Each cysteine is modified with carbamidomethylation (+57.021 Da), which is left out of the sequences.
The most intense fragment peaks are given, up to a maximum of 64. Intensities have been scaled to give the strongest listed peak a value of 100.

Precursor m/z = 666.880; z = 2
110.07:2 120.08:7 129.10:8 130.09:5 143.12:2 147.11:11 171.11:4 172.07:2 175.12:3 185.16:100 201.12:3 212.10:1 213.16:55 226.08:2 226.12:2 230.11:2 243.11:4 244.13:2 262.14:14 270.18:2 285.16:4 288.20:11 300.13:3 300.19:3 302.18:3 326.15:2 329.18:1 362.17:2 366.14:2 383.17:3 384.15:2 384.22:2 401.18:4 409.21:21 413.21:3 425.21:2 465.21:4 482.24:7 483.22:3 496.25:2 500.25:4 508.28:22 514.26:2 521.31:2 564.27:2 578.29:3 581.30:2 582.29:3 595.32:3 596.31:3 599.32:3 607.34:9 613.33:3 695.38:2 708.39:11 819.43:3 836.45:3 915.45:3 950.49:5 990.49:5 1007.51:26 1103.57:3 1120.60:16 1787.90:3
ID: IVIGNQTVVFDK 99%
Modifications: none
Molecular formula: C61H101N15O18
Share of listed intensity explained: 80%
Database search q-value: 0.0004
Peak labels:
| m/z | ion |
|---|---|
| 147.11 | y1 |
| 262.14 | y2 |
| 409.21 | y3 |
| 508.28 | y4 |
| 607.34 | y5 |
| 708.39 | y6 |
| 836.45 | y7 |
| 950.49 | y8 |
| 1007.51 | y9 |
| 1120.60 | y10 |
| 213.16 | b2 |
| 129.10 | y1-H2O |
| 130.09 | y1-NH3 |
| 244.13 | y2-H2O |
| 819.43 | y7-NH3 |
| 990.49 | y9-NH3 |
| 1103.57 | y10-NH3 |
| 185.16 | a2 |
| 143.12 | internal-IG-CO |
| 171.11 | internal-IG |
| 172.07 | internal-GN |
| 201.12 | internal-TV |
| 212.10 | internal-QT-H2O |
| 230.11 | internal-QT |
| 243.11 | internal-NQ |
| 285.16 | internal-IGN |
| 300.13 | internal-GNQ |
| 300.19 | internal-TVV |
| 329.18 | internal-QTV |
| 362.17 | internal-VFD |
| 401.18 | internal-GNQT |
| 413.21 | internal-IGNQ |
| 120.08 | imm(F) |

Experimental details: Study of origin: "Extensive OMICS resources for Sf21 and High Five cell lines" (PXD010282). Species listed for the study: Spodoptera frugiperda and Trichoplusia ni. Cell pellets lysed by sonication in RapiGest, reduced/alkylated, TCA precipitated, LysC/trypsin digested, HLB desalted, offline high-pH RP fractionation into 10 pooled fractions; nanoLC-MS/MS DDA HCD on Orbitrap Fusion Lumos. The sample: strain: Sf21; material: cells; extract: tryptic peptides, high pH reversed-phase prefractionated; method: MaxQuant Andromeda peak list, HCD FTMS. The digest was prepared with trypsin. Peaks come from MaxQuant's processed lists, in which most multiply charged fragments are given as 1+.